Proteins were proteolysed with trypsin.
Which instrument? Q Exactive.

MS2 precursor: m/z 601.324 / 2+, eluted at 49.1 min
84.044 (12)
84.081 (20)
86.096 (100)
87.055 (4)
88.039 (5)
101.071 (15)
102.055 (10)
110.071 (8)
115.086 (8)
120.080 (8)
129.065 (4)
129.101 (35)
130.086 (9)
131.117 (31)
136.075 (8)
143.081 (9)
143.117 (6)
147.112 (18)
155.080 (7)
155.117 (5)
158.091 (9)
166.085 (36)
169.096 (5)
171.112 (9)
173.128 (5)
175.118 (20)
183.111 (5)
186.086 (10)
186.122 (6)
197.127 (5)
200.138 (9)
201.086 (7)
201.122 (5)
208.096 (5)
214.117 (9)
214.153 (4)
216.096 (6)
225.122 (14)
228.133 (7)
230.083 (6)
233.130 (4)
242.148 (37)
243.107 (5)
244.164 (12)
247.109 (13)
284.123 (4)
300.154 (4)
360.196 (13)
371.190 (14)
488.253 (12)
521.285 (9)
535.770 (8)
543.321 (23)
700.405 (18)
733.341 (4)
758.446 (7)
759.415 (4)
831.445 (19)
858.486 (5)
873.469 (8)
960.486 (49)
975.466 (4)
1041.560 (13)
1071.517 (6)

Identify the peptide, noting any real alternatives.
LQEMVLQGQR [99%]

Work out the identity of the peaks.
84.044: Imm-E-18, 86.096: Imm-L/I, 101.071: Imm-Q, 102.055: Imm-E, 158.091: y1-17, 175.118: y1, 186.086: int(QG), 214.153: a2, 225.122: b2-17, 242.148: b2, 360.196: y3, 371.190: b3, 488.253: y4, 535.770: y9-18^2, 700.405: y6, 831.445: y7, 960.486: y8, 1071.517: y9-17